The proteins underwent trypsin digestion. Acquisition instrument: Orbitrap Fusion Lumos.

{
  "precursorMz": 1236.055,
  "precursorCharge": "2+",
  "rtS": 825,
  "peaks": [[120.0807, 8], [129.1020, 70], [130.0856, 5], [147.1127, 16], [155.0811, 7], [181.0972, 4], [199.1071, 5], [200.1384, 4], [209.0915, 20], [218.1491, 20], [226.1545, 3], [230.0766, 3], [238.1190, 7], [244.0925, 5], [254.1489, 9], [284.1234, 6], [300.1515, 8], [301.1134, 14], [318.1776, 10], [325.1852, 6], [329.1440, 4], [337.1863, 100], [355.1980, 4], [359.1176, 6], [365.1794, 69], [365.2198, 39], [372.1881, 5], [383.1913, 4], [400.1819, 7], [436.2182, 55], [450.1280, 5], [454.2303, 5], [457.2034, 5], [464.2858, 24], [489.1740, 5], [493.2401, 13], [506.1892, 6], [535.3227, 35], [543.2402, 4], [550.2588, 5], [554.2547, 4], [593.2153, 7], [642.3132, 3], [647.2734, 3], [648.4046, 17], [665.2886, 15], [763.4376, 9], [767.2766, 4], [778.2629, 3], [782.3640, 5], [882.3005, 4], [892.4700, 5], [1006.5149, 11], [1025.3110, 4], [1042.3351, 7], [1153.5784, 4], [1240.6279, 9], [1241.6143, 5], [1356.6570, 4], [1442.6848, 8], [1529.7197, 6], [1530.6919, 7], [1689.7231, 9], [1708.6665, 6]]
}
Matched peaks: {"y1 +K": 147.1127, "y2 +A": 218.1491, "y3 +F": 365.2198, "y4 +V": 464.2858, "y5 +A": 535.3227, "y6 +I": 648.4046, "y7 +D": 763.4376, "y8 +E": 892.4700, "y9 +N": 1006.5149, "y10 +F": 1153.5784, "y11 +S": 1240.6279, "y13 +SD": 1442.6848, "y14 +S": 1529.7197, "y15 +C(cam)": 1689.7231, "b3 +EPG": 284.1234, "b4 +V": 383.1913, "b5 +A": 454.2303, "b9": 782.3640, "b17": 1708.6665, "y1-H2O": 129.1020, "y1-NH3": 130.0856, "y2-H2O": 200.1384, "b2-H2O": 209.0915, "b4-H2O": 365.1794, "b5-H2O": 436.2182, "b6-H2O": 493.2401, "b7-H2O": 550.2588, "b8-H2O": 665.2886, "a2": 199.1071, "a4": 355.1980, "internal PG": 155.0811, "internal GGD": 230.0766, "internal NE": 244.0925, "internal PGV": 254.1489, "internal AGGD": 301.1134, "internal AVF": 318.1776, "internal PGVA": 325.1852, "internal GGDV": 329.1440, "internal NED": 359.1176, "internal C(cam)SSD": 450.1280, "internal FNED": 506.1892, "imm F": 120.0807}
Sequence: EPGVAGGDVC(cam)SSDSFNEDIAVFAK, 99%
Mods: carbamidomethylation on C10; Formula: C105H159N27O40S; Theoretical neutral mass: 2470.0958 Da; Observed mass: 2470.095 Da